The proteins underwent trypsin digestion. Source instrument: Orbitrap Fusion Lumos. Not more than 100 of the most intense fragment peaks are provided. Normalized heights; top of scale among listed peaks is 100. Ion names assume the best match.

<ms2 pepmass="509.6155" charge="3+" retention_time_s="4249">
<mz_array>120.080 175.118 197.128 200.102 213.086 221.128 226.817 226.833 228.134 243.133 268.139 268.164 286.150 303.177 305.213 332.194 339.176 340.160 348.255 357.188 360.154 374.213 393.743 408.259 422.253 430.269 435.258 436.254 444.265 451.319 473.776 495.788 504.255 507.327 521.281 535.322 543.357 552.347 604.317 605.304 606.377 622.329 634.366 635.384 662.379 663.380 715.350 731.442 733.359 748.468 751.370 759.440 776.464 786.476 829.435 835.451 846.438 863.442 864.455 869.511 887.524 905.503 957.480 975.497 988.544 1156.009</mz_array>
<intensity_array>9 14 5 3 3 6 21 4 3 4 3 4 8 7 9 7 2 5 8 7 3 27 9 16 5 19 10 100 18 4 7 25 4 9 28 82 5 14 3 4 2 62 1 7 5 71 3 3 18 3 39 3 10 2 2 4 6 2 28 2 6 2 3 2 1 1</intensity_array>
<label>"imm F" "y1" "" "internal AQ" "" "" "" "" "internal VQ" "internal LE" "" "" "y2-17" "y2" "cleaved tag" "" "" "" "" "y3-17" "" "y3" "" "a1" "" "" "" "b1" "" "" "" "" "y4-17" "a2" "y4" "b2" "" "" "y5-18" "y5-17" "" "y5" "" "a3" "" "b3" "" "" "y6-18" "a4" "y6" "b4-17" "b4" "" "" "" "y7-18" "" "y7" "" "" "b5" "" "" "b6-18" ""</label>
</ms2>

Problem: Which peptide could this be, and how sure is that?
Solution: (tmtpro)-MVQLETFAQR (confidence 0.99)

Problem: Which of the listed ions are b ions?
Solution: b1, b2, b3, b4 and b5.

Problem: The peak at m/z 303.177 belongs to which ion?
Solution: m/z 303.177 is y2: the last 2 residues (QR), charge 1+.

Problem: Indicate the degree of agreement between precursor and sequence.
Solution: Theoretical m/z 509.6155; mass error 0.0 ppm.

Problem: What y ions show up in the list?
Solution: y1, y2, y3, y4, y5, y6 and y7.